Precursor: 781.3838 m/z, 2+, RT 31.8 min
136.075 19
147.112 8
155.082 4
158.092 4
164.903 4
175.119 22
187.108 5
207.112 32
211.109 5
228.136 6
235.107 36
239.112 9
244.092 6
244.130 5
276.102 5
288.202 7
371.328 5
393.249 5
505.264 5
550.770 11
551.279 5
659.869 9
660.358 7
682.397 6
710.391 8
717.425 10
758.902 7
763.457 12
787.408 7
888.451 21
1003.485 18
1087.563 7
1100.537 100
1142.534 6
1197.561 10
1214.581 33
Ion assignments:
- 175.119: y1
- 288.202: y2
- 787.408: y6
- 888.451: y7
- 1003.485: y8
- 1100.537: y9
- 550.770: y9^2
- 1214.581: y10
- 235.107: b2
- 158.092: y1-NH3
- 1197.561: y10-NH3
- 207.112: a2
- 228.136: internal LN
- 136.075: immonium Y
First choice: AYLNPDTNQQEIR
Match confidence: almost certain
Modifications: none
Chemical formula: C66H104N20O24
Mass error: -0.1 ppm
Bonds covered: 8 of 12

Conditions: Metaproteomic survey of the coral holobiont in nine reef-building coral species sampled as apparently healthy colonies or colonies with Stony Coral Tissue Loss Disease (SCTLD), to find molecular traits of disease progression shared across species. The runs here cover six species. enzyme=trypsin. The instrument used was Orbitrap Fusion Lumos.